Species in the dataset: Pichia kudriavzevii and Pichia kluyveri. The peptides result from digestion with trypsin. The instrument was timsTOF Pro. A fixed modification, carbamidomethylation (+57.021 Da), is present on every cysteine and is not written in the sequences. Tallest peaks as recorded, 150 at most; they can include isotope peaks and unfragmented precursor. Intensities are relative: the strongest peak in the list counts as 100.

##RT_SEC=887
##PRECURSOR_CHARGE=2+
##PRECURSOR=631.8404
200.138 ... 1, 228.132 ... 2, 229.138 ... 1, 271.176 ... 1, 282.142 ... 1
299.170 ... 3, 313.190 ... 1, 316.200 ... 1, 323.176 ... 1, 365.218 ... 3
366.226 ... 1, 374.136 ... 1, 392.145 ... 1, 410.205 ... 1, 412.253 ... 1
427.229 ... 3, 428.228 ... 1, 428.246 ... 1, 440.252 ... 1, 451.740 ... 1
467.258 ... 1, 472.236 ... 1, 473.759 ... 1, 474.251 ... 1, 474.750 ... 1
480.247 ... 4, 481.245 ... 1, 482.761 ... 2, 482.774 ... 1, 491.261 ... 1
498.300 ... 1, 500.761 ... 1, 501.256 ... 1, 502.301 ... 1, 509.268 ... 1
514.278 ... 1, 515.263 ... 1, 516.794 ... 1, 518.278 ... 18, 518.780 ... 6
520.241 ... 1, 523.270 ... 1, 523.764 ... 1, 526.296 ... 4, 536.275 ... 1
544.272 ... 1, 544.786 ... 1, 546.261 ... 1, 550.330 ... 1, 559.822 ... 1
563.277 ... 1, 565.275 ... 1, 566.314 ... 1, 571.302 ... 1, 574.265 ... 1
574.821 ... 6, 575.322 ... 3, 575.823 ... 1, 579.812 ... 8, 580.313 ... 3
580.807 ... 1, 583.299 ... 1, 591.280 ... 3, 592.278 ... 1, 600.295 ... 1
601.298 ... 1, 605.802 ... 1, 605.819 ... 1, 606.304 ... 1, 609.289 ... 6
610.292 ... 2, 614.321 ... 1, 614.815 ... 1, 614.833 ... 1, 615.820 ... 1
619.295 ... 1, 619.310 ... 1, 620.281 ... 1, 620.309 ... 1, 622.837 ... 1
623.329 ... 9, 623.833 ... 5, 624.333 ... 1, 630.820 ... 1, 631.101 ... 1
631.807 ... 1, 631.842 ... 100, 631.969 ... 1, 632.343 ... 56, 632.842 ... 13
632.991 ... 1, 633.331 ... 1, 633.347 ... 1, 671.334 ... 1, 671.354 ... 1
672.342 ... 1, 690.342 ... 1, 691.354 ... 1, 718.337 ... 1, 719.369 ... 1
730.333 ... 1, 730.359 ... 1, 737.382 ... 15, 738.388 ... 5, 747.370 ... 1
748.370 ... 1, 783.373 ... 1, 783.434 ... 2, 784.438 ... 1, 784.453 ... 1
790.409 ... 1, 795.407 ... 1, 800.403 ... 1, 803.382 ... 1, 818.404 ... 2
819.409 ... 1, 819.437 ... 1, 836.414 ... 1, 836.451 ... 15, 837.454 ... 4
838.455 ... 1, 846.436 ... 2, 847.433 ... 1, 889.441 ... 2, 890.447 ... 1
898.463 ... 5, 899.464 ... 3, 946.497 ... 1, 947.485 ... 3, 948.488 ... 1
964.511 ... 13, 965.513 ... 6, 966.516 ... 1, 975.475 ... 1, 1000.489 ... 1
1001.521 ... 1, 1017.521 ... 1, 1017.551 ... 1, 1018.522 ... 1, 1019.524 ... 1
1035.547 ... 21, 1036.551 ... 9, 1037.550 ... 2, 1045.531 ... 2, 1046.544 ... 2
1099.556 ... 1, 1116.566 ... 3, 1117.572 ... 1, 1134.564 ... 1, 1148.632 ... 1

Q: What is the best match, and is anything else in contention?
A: {"NLAQVKEDFAK": "99%"}

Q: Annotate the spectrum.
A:
631.84	parent(2+)
632.34	parent(2+) M+1
1035.55	y9
518.28	y9(2+)
836.45	y7
737.38	y6
632.84	parent(2+) M+2
964.51	y8
1036.55	y9 M+1
623.33	parent-NH3(2+)
965.51	y8 M+1
574.82	y10(2+)
518.78	y9(2+) M+1
609.29	y5
623.83	parent-NH3(2+) M+1
898.46	b8
738.39	y6 M+1
837.45	y7 M+1
480.25	y4
526.30	b5
947.49	y8-NH3
365.22	y3
575.32	y10(2+) M+1
427.23	b4
1116.57	b10
591.28	y5-H2O
299.17	b3
899.46	b8 M+1
1045.53	b9
1037.55	y9 M+2
482.76	y8(2+)
783.43	b7
610.29	y5 M+1
228.13	b2
473.76	y8-H2O(2+)
622.84	parent-H2O(2+)
946.50	y8-H2O
948.49	y8-NH3 M+1
509.27	b5-NH3
575.82	y10(2+) M+2
1117.57	b10 M+1
838.46	y7 M+2
523.27	b9(2+)
1018.52	y9-NH3
410.21	b4-NH3
592.28	y5-H2O M+1
1019.52	y9-NH3 M+1
624.33	parent-NH3(2+) M+2
966.52	y8 M+2
474.25	y8-NH3(2+)
520.24	internal KEDF
719.37	y6-H2O
412.25	internal LAQV
1148.63	y10
474.75	y8-NH3(2+) M+1
229.14	b2 M+1
498.30	a5
271.18	a3
784.44	b7 M+1
282.14	b3-NH3
366.23	y3 M+1
392.15	internal EDF
200.14	a2
633.35	parent(2+) M+3
374.14	internal EDF-H2O

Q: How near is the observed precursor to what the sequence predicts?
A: Calc. m/z 631.8406, error -0.3 ppm.

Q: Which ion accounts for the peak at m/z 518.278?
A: The ion observed at m/z 518.278 is y9(2+). It represents the last 9 residues (AQVKEDFAK), charge 2+.

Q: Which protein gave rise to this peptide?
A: Family 17 glucosidase (DAPK24_045580, A0AAV5R9C2, Pichia kluyveri), residues 130 to 140.